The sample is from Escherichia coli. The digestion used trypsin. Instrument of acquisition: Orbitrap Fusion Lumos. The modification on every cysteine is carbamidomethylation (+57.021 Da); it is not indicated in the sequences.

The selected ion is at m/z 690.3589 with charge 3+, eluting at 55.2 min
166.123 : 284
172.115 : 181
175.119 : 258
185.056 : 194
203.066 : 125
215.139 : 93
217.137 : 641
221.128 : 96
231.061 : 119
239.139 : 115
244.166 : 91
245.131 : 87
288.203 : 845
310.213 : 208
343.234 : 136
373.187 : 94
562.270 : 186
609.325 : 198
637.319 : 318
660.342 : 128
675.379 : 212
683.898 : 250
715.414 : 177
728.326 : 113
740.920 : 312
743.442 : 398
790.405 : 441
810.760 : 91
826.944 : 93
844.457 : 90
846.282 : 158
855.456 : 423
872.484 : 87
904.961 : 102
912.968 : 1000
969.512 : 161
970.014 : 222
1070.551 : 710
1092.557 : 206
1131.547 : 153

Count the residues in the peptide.
Its length is 19 residues.

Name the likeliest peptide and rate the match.
MLDGGDNPLRVQIGSNNIR
Probability: 99%
Competing matches: none

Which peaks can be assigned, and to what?
175.119 = y1; 217.137 = a2; 245.131 = b2; 288.203 = y2; 660.342 = y6; 675.379 = y12-NH3 2+; 683.898 = y12 2+; 740.920 = y13 2+; 826.944 = y15 2+; 855.456 = y16 2+; 912.968 = y17 2+; 969.512 = y18 2+; 970.014 = y18 2+ iso1